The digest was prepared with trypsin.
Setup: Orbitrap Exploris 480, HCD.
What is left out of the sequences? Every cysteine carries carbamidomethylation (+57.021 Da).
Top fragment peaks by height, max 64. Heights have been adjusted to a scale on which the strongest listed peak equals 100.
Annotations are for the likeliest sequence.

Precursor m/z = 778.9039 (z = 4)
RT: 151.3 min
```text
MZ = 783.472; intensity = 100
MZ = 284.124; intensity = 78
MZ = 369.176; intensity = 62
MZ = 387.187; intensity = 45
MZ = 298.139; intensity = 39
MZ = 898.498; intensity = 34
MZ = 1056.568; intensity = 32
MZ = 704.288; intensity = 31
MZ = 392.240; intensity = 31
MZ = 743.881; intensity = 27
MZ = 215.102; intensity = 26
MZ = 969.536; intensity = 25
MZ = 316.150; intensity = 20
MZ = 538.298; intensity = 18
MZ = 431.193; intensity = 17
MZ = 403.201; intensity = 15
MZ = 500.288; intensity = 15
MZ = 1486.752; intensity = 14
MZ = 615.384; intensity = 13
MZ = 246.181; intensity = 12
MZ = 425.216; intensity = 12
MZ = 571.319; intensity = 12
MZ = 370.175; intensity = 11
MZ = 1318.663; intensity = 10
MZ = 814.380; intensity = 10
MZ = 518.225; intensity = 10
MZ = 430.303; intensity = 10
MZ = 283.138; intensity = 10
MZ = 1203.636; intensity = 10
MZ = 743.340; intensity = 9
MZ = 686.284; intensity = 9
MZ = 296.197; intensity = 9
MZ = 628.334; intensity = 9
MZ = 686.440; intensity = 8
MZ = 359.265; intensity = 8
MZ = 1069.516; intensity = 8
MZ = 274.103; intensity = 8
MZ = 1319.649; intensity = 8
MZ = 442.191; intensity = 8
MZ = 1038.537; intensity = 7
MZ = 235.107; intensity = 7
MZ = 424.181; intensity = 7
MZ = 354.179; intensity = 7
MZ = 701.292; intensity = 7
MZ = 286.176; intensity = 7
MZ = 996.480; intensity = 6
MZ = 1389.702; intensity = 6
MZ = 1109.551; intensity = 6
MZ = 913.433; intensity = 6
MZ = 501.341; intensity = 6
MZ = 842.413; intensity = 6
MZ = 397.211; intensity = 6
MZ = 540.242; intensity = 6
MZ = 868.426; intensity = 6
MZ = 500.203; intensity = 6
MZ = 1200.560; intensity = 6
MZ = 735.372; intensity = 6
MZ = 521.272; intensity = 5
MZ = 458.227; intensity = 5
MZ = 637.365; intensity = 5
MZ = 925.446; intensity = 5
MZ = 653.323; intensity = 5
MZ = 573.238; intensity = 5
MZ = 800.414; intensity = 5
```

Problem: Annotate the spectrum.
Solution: 246.18 = y2 +VK, 359.27 = y3 +L, 430.30 = y4 +A, 501.34 = y5 +A, 615.38 = y6 +N, 783.47 = y8 +PA, 392.24 = y8²⁺, 898.50 = y9 +D, 969.54 = y10 +A, 1056.57 = y11 +S, 1203.64 = y12 +F, 1318.66 = y13 +D, 1389.70 = y14 +A, 1486.75 = y15 +P, 743.88 = y15²⁺, 215.10 = b2 +DV, 316.15 = b3 +T, 387.19 = b4 +A, 628.33 = b7 +IAG, 1069.52 = b12, 1200.56 = b13 +M, 735.37 = y15-NH3²⁺, 298.14 = b3-H2O, 369.18 = b4-H2O, 235.11 = int FS, 274.10 = int SEG, 283.14 = int PAN, 284.12 = int PAD, 286.18 = int TAI, 354.18 = int PANA, 397.21 = int LPAD, 425.22 = int PANAA, 431.19 = int EGML, 442.19 = int PASEG, 518.23 = int PADFS, 538.30 = int PANAAL, 573.24 = int PASEGM

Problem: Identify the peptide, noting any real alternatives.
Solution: DVTAIAGPASEGMLVTLPADFSADPANAALVK
Posterior probability: 99%
Alternative assignments: none found

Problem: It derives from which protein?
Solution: Leucine/isoleucine/valine transporter subunit, periplasmic-binding component of ABC superfamily (livK1, Q1LKG9), residues 261 to 292.

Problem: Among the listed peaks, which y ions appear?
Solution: y2, y3, y4, y5, y6, y8, y9, y10, y11, y12, y13, y14 and y15.

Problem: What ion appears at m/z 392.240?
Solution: The m/z 392.240 peak is y8²⁺, meaning the last 8 residues (PANAALVK), charge 2+.

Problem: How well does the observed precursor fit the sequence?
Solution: +2.1 ppm, based on a calculated m/z of 778.9022.